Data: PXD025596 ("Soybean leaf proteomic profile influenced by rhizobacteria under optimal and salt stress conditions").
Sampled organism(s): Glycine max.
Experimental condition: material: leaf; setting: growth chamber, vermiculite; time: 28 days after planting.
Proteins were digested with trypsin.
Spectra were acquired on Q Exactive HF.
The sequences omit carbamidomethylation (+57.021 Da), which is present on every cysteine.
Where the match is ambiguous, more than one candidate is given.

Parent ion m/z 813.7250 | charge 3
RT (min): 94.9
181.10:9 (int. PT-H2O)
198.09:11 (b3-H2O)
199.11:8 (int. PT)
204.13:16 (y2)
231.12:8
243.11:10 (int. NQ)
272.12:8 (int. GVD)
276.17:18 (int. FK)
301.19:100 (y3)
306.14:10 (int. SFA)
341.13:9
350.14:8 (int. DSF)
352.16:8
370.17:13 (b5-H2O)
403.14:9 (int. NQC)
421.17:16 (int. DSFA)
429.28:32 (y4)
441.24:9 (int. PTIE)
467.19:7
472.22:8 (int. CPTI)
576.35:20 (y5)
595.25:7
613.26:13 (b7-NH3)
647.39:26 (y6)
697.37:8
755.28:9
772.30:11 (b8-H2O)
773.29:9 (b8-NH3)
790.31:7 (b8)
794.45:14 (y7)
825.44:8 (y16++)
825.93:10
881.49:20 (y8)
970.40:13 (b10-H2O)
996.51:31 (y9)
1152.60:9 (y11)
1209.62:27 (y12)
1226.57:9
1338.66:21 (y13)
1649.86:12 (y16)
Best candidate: GTGTANQCPTIEGGVDSFAFKPGK, probability 99%
Modifications: only the fixed ones
Formula: C105H163N29O36S
Precursor error: -0.2 ppm
Cleavages seen: 12 of 23
Organism: Glycine max